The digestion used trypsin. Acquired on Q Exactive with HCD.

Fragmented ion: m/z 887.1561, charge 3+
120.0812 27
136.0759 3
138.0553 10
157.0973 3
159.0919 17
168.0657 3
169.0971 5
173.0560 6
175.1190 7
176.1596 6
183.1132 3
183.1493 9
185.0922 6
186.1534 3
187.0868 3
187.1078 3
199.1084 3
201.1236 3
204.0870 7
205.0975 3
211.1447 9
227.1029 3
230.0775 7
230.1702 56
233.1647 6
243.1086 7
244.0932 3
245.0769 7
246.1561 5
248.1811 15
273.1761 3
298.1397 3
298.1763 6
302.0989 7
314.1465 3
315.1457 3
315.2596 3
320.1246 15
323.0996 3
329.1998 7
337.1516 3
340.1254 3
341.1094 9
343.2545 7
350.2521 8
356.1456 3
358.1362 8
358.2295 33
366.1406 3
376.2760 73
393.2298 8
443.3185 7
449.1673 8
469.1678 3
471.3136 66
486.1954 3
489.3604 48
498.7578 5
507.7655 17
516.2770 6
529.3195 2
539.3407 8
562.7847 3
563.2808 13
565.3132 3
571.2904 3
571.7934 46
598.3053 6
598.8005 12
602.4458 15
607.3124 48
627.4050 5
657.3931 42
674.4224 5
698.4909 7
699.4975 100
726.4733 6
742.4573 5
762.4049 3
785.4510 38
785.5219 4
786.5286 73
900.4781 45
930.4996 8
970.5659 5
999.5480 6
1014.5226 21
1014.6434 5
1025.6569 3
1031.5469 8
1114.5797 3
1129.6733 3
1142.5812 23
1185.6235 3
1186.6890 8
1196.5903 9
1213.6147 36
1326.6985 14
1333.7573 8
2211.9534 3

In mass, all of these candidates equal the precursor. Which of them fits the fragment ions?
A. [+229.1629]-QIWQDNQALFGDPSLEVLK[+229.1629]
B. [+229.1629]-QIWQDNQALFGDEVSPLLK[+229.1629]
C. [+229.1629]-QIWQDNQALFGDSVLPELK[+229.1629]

[+229.1629]-QIWQDNQALFGDEVSPLLK[+229.1629], option B.

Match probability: 0.99
Peak labels: 376.2760 (y1 +K[+229.1629]), 489.3604 (y2 +L), 602.4458 (y3 +L), 699.4975 (y4 +P), 350.2521 (y4^2), 786.5286 (y5 +S), 1014.6434 (y7 +EV), 1129.6733 (y8 +D), 1186.6890 (y9 +G), 1333.7573 (y10 +F), 358.2295 (b1 +[+229.1629]-Q), 471.3136 (b2 +I), 657.3931 (b3 +W), 785.4510 (b4 +Q), 900.4781 (b5 +D), 1014.5226 (b6 +N), 1142.5812 (b7 +Q), 1213.6147 (b8 +A), 1326.6985 (b9 +L), 1196.5903 (b8-NH3), 443.3185 (a2), 1114.5797 (a7), 1185.6235 (a8), 157.0973 (internal-SP-CO), 169.0971 (internal-VS-H2O), 173.0560 (internal-GD), 183.1493 (internal-PL-CO), 185.0922 (internal-SP), 187.1078 (internal-VS), 205.0975 (internal-FG), 211.1447 (internal-PL), 230.0775 (internal-DN), 243.1086 (internal-NQ), 244.0932 (internal-QD), 245.0769 (internal-DE), 298.1763 (internal-SPL), 302.0989 (internal-GDE), 314.1465 (internal-NQA), 315.1457 (internal-WQ), 320.1246 (internal-FGD), 358.1362 (internal-QDN), 449.1673 (internal-FGDE), 486.1954 (internal-QDNQ), 120.0812 (Imm-F), 159.0919 (Imm-W), 230.1702 (cleaved tag)